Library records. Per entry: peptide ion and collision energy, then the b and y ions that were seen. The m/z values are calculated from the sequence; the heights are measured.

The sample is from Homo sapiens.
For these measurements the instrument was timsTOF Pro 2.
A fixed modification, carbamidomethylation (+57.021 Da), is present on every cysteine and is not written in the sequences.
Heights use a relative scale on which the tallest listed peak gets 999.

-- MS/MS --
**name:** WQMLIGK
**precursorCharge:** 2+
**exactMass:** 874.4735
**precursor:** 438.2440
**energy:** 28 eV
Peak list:
• 204.134/583 y2
• 315.145/333 b2
• 317.218/690 y3
• 430.302/856 y4
• 446.186/904 b3
• 559.270/654 b4
• 561.343/999 y5
• 672.354/262 b5
• 689.401/523 y6
• 729.375/262 b6

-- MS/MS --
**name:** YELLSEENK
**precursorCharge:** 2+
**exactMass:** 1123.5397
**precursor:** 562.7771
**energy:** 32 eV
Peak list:
• 261.156/379 y2
• 293.113/863 b2
• 390.198/394 y3
• 406.197/363 b3
• 519.241/613 y4
• 606.273/916 y5
• 719.357/999 y6
• 832.441/386 y7
• 961.484/83 y8

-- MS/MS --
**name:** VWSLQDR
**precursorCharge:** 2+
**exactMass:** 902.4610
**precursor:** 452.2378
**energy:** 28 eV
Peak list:
• 286.155/117 b2
• 290.146/91 y2
• 373.187/108 b3
• 418.204/74 y3
• 531.289/132 y4
• 618.321/999 y5
• 804.400/260 y6

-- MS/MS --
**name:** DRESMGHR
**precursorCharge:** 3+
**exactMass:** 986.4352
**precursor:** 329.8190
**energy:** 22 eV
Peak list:
• 272.135/823 b2
• 312.178/870 y2
• 369.199/870 y3
• 401.178/505 b3
• 488.210/694 b4
• 500.240/999 y4
• 587.272/259 y5
• 676.272/400 b6

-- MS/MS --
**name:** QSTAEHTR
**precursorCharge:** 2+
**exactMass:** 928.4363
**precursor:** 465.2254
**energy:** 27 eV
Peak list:
• 276.167/350 y2
• 413.226/537 y3
• 542.268/774 y4
• 613.305/699 y5
• 714.353/662 y6
• 801.385/999 y7

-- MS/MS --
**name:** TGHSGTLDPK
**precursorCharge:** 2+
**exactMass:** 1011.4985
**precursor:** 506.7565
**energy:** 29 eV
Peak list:
• 244.166/862 y2
• 296.135/807 b3
• 359.193/121 y3
• 383.167/379 b4
• 440.189/324 b5
• 472.277/115 y4
• 541.237/126 b6
• 630.346/115 y6
• 654.321/241 b7
• 717.378/577 y7
• 769.348/999 b8
• 854.437/176 y8
• 911.458/159 y9

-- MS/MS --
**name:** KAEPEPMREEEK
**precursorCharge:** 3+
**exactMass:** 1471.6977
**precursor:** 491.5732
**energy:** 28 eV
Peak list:
• 276.155/476 y2
• 329.182/204 b3
• 405.198/184 y3
• 426.235/333 b4
• 459.721/856 y7^2+
• 524.242/347 y8^2+
• 555.277/387 b5
• 572.769/999 y9^2+
• 599.282/326 b10^2+
• 637.290/523 y10^2+
• 663.803/421 b11^2+
• 672.809/360 y11^2+
• 690.342/265 y5
• 821.382/265 y6
• 918.435/313 y7
• 1144.530/68 y9

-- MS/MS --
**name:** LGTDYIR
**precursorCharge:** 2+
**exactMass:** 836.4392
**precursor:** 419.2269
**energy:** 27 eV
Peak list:
• 288.203/197 y2
• 451.266/999 y3
• 550.251/70 b5
• 566.293/225 y4
• 667.341/520 y5
• 724.362/957 y6

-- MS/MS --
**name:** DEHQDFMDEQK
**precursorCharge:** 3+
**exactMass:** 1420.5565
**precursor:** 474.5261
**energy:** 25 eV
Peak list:
• 275.171/225 y2
• 313.114/573 b5^2+
• 382.136/266 b3
• 404.214/59 y3
• 510.194/124 b4
• 519.241/999 y4
• 574.203/402 b9^2+
• 589.251/390 y9^2+
• 625.221/745 b5
• 650.281/248 y5
• 653.772/278 y10^2+
• 772.290/514 b6
• 797.350/118 y6
• 903.330/219 b7

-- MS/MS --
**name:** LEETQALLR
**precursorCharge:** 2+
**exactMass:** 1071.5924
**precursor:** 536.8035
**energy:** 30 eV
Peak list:
• 243.134/420 b2
• 288.203/90 y2
• 372.177/158 b3
• 401.287/146 y3
• 472.324/460 y4
• 473.224/71 b4
• 600.383/526 y5
• 672.320/73 b6
• 701.430/591 y6
• 785.404/17 b7
• 830.473/999 y7
• 898.488/36 b8
• 959.516/311 y8

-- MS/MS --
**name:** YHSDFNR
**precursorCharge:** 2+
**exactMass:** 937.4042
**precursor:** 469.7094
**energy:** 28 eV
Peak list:
• 289.162/21 y2
• 301.130/183 b2
• 388.162/36 b3
• 436.230/178 y3
• 503.188/21 b4
• 551.257/109 y4
• 638.289/999 y5
• 650.257/17 b5
• 764.300/9 b6
• 775.348/62 y6

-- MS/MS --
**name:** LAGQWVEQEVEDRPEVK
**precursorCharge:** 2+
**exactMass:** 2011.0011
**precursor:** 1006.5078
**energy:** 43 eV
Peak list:
• 370.208/999 b4
• 556.288/360 b5
• 628.378/508 y5
• 655.356/524 b6
• 743.405/459 y6
• 872.447/164 y7
• 1041.500/344 b9

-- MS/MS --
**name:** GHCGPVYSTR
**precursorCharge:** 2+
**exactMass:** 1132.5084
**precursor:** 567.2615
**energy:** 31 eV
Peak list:
• 355.118/777 b3
• 363.199/777 y3
• 526.262/925 y4
• 722.383/407 y6
• 779.405/851 y7
• 939.435/999 y8